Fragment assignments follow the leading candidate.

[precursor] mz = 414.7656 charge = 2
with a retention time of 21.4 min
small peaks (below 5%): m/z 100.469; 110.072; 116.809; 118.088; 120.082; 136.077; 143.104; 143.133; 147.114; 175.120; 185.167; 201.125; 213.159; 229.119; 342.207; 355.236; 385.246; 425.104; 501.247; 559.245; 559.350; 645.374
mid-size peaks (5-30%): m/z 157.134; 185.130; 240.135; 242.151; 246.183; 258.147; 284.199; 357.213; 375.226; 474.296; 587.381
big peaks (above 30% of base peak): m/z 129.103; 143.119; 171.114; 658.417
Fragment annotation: [(118.088, "y1"), (143.119, "a2"), (157.134, "int IA-CO"), (171.114, "b2"), (185.130, "int IA"), (185.167, "int LV-CO"), (201.125, "int VE-CO"), (213.159, "int LV"), (229.119, "int VE"), (240.135, "int EK-H2O"), (242.151, "b3"), (246.183, "y2"), (258.147, "int EK"), (284.199, "int ALV"), (355.236, "b4"), (357.213, "y3-H2O"), (375.226, "y3"), (474.296, "y4"), (587.381, "y5"), (658.417, "y6")]
Best candidate: GIALVEKV (confidence 99%)
Calculated monoisotopic mass: 827.5117 Da
Bond coverage: 6 of 7
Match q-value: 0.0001
Protein match: ATP phosphoribosyltransferase regulatory subunit (hisZ, A0A8S0VXX7)
Protein positions: 375-382
Species: Acididesulfobacillus acetoxydans
Measured neutral mass: 827.517 Da

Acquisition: In terms of species, the sample is from Acididesulfobacillus acetoxydans. Sample conditions: strain: DSM 29876; material: cells; medium: anoxic basal medium with glycerol and yeast extract; time: mid-exponential phase; treatment: nitrate as electron acceptor (20 mM nitrate). enzyme=trypsin. Which instrument and fragmentation? Orbitrap Exploris 480 and HCD.